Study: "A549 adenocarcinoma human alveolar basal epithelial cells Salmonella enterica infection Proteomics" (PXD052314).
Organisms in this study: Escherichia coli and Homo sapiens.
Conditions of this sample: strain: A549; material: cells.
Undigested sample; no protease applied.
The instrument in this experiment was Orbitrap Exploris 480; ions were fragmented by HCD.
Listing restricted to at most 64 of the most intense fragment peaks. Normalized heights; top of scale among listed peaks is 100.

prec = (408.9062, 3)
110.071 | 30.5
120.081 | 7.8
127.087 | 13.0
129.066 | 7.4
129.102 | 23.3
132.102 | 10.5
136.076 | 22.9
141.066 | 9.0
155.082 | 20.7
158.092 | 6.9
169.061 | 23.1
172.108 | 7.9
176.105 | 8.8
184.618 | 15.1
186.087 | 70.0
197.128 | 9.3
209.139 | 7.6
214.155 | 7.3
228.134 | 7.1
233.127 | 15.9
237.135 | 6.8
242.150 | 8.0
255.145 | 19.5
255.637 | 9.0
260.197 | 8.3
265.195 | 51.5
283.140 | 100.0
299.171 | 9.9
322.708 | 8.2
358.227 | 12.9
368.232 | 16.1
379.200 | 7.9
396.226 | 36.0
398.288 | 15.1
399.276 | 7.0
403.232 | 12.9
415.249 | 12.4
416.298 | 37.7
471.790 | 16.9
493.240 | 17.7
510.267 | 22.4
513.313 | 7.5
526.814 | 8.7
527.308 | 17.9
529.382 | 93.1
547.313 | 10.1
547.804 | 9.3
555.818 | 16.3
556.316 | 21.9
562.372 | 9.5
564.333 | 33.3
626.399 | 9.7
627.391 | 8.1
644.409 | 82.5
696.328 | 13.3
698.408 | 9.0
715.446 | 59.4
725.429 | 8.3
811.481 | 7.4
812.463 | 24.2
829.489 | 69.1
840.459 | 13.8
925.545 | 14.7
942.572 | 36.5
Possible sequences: {"PGQLNADLRKL": 0.99}
Modified residues: none | Molecular formula: C53H93N17O16 | Precursor neutral mass: 1223.697 Da | Stretches of unproven order: none
Labelled peaks: y1+ = 132.102; y2+ = 260.197; y3+ = 416.298; y4+ = 529.382; y4++ = 265.195; y5+ = 644.409; y5++ = 322.708; y6+ = 715.446; y6++ = 358.227; y7+ = 829.489; y7++ = 415.249; y8+ = 942.572; y8++ = 471.790; y10++ = 564.333; b2+ = 155.082; b3+ = 283.140; b4+ = 396.226; b5+ = 510.267; b7+ = 696.328; b10++ = 547.313; y3-H2O+ = 398.288; y5-H2O+ = 626.399; y7-H2O+ = 811.481; y7-NH3+ = 812.463; y8-NH3+ = 925.545; y9-H2O++ = 526.814; y9-NH3++ = 527.308; y10-NH3++ = 555.818; b4-NH3+ = 379.200; b5-NH3+ = 493.240; a2+ = 127.087; a3+ = 255.145; a4+ = 368.232; parent-NH3+++ = 403.232; int. GQ-CO = 158.092; int. GQ = 186.087; int. QL-CO = 214.155; int. LN = 228.134; int. QL = 242.150; int. GQL = 299.171; int. DLRK = 513.313; y10-NH3++ M+1 = 556.316